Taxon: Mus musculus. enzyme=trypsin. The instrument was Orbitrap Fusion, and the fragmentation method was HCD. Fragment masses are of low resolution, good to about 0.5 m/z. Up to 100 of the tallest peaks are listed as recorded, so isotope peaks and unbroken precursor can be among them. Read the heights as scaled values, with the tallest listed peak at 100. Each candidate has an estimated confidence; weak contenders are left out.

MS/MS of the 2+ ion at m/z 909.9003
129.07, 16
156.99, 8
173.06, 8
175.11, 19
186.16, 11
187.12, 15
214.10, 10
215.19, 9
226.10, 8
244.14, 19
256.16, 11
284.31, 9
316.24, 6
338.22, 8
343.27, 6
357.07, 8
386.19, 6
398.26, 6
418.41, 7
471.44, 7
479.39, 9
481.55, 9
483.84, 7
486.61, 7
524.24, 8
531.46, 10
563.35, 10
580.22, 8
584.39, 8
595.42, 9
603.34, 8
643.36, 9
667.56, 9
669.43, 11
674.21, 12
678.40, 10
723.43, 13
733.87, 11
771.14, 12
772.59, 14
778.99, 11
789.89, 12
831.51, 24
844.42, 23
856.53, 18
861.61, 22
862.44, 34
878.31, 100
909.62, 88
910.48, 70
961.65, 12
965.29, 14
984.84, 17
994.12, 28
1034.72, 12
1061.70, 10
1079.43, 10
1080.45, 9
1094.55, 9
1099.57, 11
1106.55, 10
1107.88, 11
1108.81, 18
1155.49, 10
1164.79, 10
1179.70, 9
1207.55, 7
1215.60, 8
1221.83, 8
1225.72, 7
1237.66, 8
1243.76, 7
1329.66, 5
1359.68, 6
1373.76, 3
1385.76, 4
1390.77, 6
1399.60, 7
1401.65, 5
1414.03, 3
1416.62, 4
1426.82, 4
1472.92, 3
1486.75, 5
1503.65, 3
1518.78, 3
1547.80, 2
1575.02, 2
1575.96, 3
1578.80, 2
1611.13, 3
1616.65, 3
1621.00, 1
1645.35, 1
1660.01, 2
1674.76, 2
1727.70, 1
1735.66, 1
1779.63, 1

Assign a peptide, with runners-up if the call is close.
STLTSSYNCPSPYADGR
How sure: confident, 99%

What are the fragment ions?
175.11 y1, 418.41 y4, 678.40 y6, 862.44 y8, 965.29 y9, 1079.43 y10, 1329.66 y12, 1416.62 y13, 1401.65 b13, 156.99 y1-H2O, 214.10 y2-H2O, 563.35 y5-H2O, 844.42 y8-H2O, 531.46 y10-H2O²⁺, 1399.60 y13-NH3, 284.31 b3-H2O, 386.19 b4-NH3, 1616.65 a16